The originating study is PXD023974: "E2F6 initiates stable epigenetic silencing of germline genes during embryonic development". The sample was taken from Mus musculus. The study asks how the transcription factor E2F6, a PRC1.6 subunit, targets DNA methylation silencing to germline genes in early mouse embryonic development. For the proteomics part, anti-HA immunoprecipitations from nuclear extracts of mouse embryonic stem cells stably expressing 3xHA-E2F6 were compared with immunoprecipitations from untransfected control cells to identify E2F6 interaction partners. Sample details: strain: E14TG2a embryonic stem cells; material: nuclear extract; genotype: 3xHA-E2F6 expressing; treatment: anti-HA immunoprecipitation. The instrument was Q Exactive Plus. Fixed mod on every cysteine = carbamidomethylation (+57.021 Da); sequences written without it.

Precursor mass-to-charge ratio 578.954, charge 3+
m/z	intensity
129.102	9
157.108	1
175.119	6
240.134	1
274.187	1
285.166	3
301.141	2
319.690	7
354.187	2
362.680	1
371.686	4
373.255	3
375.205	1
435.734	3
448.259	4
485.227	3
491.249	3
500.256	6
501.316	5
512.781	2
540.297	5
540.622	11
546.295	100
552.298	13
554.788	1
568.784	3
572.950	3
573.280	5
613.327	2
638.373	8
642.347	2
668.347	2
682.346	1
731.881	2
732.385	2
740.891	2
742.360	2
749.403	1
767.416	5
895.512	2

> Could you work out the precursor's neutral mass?
The m/z less the proton mass (1.00728), all multiplied by 3, is 1733.840 Da.

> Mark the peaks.
parent-H3PO4 3+ (546.295), y5 (638.373), y5 2+ (319.690), y1 (175.119), b8-H3PO4 2+ (500.256), parent-NH3 3+ (573.280), y6 (767.416), y4 (501.316), y7 2+ (448.259), b6-H3PO4 2+ (371.686), b9-H3PO4 2+ (568.784), parent-H2O 3+ (572.950), b7-H3PO4 2+ (435.734), b4-H3PO4 (485.227), y3 (373.255), b2 (285.166), b12-H3PO4 2+ isotope (732.385), y10 2+ (642.347), b3-H3PO4 (354.187), b12-H3PO4 2+ (731.881), y7 (895.512), b6-H3PO4 (742.360), b5-H3PO4 (613.327), y12-H3PO4 2+ (740.891), y8 2+ (512.781), y6-H2O 2+ (375.205), y2 (274.187), y1-H2O (157.108), b11-H3PO4 2+ (682.346), y6-H2O (749.403)

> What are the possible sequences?
RQS[Phospho]MKEKEHQVVR
Conf.: firm